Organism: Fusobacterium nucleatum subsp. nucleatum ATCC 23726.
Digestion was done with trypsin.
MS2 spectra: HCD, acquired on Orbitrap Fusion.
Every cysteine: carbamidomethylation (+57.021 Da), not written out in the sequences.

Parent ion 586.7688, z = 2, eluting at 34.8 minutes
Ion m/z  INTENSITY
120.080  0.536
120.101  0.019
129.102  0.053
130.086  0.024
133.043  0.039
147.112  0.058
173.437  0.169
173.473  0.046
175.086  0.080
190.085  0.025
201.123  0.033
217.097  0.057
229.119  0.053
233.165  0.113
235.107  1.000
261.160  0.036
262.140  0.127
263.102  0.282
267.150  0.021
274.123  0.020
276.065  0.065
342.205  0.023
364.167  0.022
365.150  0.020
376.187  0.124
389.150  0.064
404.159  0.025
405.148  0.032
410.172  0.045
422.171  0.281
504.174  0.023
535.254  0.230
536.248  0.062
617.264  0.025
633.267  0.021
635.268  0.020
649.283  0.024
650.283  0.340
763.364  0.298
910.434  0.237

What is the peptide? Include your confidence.
- DFFLDLCDK - 99%

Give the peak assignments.
147.112 y1 +K
262.140 y2 +D
422.171 y3 +C
535.254 y4 +L
650.283 y5 +D
763.364 y6 +L
910.434 y7 +F
263.102 b2 +DF
410.172 b3 +F
129.102 y1-H2O
130.086 y1-NH3
404.159 y3-H2O
405.148 y3-NH3
235.107 a2
201.123 int LD-CO
229.119 int LD
233.165 int FL-CO
261.160 int FL
274.123 int LC
276.065 int CD
342.205 int LDL
376.187 int FLD
389.150 int DLC
504.174 int DLCD
120.080 imm. F
133.043 imm. C(cam)